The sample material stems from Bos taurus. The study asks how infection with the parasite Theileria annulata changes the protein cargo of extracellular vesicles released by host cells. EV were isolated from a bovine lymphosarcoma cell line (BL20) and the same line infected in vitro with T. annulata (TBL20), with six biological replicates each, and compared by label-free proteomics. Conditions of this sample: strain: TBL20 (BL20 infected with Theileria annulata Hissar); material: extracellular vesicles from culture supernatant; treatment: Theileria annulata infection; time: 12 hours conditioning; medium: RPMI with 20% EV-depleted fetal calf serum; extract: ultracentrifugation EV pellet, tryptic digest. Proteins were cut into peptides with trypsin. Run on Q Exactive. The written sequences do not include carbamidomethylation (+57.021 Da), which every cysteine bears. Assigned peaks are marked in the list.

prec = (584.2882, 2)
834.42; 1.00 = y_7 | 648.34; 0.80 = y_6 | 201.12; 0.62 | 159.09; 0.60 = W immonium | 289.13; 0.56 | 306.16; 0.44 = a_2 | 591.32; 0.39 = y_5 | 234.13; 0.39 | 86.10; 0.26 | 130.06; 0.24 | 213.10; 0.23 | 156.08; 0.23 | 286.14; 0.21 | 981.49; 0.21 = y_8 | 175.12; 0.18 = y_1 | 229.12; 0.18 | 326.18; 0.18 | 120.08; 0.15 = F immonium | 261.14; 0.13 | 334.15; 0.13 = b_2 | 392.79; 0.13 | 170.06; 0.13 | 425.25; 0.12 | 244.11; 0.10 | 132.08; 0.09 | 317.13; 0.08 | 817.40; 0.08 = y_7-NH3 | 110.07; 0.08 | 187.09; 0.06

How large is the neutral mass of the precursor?
From (m/z − 1.00728) × 2 we get 1166.562 Da.

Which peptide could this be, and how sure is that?
WFWGPTAFR (99%)

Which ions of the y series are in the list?
y1, y5, y6, y7 and y8.

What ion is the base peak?
That's y_7 at m/z 834.42, in other words the last 7 residues (WGPTAFR), charge 1+.

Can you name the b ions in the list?
b2.